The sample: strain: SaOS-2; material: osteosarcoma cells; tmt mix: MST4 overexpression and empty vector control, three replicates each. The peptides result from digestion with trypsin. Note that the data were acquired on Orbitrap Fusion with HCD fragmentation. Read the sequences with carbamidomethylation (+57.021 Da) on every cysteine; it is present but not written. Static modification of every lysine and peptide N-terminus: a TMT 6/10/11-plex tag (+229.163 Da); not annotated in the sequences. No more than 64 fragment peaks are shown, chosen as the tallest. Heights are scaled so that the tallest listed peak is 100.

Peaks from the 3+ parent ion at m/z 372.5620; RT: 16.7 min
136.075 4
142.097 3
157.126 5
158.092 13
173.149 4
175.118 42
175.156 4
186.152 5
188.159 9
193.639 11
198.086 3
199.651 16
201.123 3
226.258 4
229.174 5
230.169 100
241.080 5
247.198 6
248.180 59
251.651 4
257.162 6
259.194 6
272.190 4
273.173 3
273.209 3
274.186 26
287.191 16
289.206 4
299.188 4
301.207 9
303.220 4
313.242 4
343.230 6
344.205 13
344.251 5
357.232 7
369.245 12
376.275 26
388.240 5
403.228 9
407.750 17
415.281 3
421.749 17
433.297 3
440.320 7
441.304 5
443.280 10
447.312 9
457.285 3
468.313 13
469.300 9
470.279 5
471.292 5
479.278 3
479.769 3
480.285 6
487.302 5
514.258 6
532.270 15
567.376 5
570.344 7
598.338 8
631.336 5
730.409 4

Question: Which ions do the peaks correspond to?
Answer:
y1 +R	175.12
y2 +V	274.19
y3 +E	403.23
y4 +E	532.27
y5 +V	631.34
y6 +V	730.41
b1(2+) +R	193.64
b4(2+) +VVE	357.23
b5(2+) +E	421.75
y1-NH3	158.09
y2-NH3	257.16
y4-H2O	514.26
b2-NH3	468.31
b3-NH3	567.38
intact tag	230.17

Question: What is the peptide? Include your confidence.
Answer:
#1 RVVEEVR	almost certain

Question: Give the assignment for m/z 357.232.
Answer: The peak at m/z 357.232 is the ion b4(2+), which here means the first 4 residues (RVVE), charge 2+.

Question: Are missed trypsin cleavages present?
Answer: Missed cleavage count: 1; located after R1.

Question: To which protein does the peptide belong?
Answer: Cytosolic 10-formyltetrahydrofolate dehydrogenase (ALDH1L1, O75891), residues 726 to 732; the same sequence is also encoded elsewhere (other genes: 1).

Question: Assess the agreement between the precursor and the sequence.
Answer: Compared with the calculated m/z (372.5627), the error amounts to -1.8 ppm.